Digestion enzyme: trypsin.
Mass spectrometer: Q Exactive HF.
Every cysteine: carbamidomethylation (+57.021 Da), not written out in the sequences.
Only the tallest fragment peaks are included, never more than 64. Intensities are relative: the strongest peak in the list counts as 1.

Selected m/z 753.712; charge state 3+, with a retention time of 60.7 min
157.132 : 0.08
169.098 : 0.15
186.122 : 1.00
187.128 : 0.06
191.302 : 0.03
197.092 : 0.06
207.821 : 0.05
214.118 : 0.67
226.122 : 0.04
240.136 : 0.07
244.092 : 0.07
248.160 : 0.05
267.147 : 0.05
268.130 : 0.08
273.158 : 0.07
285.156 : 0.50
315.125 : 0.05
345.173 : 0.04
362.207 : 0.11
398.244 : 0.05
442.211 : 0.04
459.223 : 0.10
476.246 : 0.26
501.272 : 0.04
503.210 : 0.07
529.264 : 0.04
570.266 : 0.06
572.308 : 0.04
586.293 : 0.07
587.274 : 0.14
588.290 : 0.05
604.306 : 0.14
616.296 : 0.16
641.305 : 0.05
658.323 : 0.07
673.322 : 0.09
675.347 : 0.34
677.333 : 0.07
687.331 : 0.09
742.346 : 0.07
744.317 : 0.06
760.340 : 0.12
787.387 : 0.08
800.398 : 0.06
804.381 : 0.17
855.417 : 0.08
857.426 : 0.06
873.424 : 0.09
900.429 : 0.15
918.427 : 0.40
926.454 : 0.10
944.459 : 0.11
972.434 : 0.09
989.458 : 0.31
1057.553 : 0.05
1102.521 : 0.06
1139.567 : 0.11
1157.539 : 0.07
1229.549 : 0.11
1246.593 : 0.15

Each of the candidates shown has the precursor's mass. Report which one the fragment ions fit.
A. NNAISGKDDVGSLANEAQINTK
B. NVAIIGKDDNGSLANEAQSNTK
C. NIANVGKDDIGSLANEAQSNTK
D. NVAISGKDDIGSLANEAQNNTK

Select D (NVAISGKDDIGSLANEAQNNTK). The number of matched b and y ions is 3 for A, 5 for B, 2 for C and 13 for D.

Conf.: very strong
Marked peaks:
a2 186.12
a2 13C 187.13
b2-NH3 197.09
b2 214.12
int. NE 244.09
y2 248.16
b3-H2O 267.15
b3-NH3 268.13
b3 285.16
y3-NH3 345.17
y3 362.21
b4 398.24
b9-NH3++ 442.21
y4-NH3 459.22
y4 476.25
y5-H2O 586.29
y5-NH3 587.27
y5 604.31
y6-NH3 658.32
y6 675.35
y7 804.38
b9 900.43
y8 918.43
y9-NH3 972.43
y9 989.46
b12-H2O 1139.57
y12 1246.59